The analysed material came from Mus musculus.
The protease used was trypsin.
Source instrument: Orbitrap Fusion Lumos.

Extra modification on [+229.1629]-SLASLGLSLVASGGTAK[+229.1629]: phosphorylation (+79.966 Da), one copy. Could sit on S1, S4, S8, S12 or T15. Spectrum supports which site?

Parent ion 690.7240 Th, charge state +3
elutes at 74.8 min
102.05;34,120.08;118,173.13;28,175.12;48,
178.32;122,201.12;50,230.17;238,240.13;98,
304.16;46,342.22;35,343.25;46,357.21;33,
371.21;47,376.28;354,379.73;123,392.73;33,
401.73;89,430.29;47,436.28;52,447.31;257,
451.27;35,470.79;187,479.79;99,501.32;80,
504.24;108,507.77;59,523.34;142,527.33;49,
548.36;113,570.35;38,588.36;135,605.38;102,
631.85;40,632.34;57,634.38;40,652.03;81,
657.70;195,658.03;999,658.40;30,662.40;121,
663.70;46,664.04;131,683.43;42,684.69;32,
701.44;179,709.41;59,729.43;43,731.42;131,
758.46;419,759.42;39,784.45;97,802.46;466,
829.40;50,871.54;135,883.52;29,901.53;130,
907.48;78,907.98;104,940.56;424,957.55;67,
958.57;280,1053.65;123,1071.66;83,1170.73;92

A fit to y3 at 548.36, y4 at 605.38 and y5 at 662.40 is obtained with S12 and not with T15. Modification at S12 explains b8 at 958.57, b9 at 1071.66 and b10 at 1170.73; modification at S8 does not. Supporting ion data: b5 at 701.44, b6 at 758.46 and b8 at 958.57. Fit: S12, not S4. Modified at S12: [+229.1629]-SLASLGLSLVAS[+79.9663]GGTAK[+229.1629].

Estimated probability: 98%
Ion assignments: 173.13 int SL-CO, 201.12 int SL, 230.17 whole tag, 376.28 y1, 401.73 y7-H3PO4²⁺, 430.29 b2, 447.31 y2, 451.27 y8-H3PO4²⁺, 501.32 b3, 548.36 y3, 570.35 b4-H2O, 588.36 b4, 605.38 y4, 662.40 y5, 683.43 b5-H2O, 701.44 b5, 731.42 y6-H3PO4, 758.46 b6, 802.46 y7-H3PO4, 829.40 y6, 871.54 b7, 901.53 y8-H3PO4, 940.56 b8-H2O, 958.57 b8, 1053.65 b9-H2O, 1071.66 b9, 1170.73 b10